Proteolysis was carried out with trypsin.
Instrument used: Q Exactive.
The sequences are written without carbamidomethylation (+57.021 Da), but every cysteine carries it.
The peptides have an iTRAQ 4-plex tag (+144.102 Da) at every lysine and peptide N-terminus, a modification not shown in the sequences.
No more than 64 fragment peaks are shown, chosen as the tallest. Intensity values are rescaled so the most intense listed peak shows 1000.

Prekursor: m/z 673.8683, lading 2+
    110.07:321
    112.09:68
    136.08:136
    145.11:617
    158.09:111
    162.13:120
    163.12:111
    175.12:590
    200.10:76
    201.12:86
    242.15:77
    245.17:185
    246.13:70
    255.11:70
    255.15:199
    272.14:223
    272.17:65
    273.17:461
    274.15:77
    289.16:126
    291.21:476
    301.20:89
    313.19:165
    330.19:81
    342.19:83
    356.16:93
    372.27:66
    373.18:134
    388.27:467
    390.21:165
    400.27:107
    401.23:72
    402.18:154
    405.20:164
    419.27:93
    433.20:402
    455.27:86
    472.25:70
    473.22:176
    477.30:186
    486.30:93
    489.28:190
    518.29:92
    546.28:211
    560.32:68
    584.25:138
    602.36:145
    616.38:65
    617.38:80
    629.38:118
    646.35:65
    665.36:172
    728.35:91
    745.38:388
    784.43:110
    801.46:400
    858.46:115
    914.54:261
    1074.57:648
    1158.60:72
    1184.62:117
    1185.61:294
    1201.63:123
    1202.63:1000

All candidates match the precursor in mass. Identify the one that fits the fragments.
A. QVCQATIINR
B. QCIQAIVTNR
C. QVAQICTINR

Final answer: B, QCIQAIVTNR.

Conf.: 0.99
Explained peaks:
- 112.09: imm(R-NH3)
- 145.11: intact tag
- 158.09: y1-NH3
- 175.12: y1
- 200.10: internal QA
- 201.12: internal VT
- 242.15: internal IQ
- 245.17: a1
- 272.14: y2-NH3
- 273.17: b1
- 289.16: y2
- 313.19: internal IQA
- 373.18: y3-NH3
- 390.21: y3
- 402.18: internal CIQ
- 405.20: a2
- 433.20: b2
- 472.25: y4-NH3
- 473.22: internal CIQA
- 489.28: y4
- 518.29: a3
- 546.28: b3
- 602.36: y5
- 665.36: parent-NH3++
- 728.35: b5-NH3
- 745.38: b5
- 784.43: y7-NH3
- 801.46: y7
- 858.46: b6
- 914.54: y8
- 1074.57: y9